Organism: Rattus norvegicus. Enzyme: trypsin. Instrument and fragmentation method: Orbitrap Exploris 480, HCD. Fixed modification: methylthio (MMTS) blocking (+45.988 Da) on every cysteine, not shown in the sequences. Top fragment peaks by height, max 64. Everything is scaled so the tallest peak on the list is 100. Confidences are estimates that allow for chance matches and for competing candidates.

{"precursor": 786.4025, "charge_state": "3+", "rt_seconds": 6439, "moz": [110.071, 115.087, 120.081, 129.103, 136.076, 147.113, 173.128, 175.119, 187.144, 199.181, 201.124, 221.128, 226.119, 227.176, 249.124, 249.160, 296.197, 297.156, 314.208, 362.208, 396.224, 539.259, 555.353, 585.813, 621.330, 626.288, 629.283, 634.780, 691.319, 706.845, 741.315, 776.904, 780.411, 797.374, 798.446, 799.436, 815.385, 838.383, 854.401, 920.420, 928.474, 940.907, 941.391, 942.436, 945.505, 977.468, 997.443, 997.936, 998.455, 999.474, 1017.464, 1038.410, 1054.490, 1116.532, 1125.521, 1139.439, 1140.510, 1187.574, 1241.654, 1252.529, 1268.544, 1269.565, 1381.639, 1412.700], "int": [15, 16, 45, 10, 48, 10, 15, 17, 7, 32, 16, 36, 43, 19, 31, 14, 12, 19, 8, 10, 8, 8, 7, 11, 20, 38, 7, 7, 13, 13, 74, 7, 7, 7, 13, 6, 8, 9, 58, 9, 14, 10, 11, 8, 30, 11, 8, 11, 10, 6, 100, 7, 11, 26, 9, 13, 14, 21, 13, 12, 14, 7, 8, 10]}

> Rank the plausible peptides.
ISLLQNEFPQAVYIDSYNSR
Probability correct: 99%

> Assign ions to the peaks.
120.081 F immonium, 136.076 Y immonium, 173.128 a2, 175.119 y1, 199.181 int. LL-CO, 201.124 b2, 226.119 int. PQ, 227.176 int. LL, 296.197 b3-H2O, 297.156 int. PQA, 314.208 b3, 396.224 int. PQAV, 539.259 y4, 555.353 b5, 626.288 y5, 706.845 y12++, 741.315 y6, 798.446 b7, 854.401 y7, 928.474 b8-NH3, 945.505 b8, 1017.464 y8, 1116.532 y9, 1187.574 y10, 1241.654 b11

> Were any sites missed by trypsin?
Zero.

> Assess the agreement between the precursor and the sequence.
The error is +6.7 ppm, given a calculated m/z of 786.3973.

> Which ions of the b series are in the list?
b2, b3, b5, b7, b8 and b11.

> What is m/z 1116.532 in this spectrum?
m/z 1116.532 represents y9, namely the last 9 residues (VYIDSYNSR), charge 1+.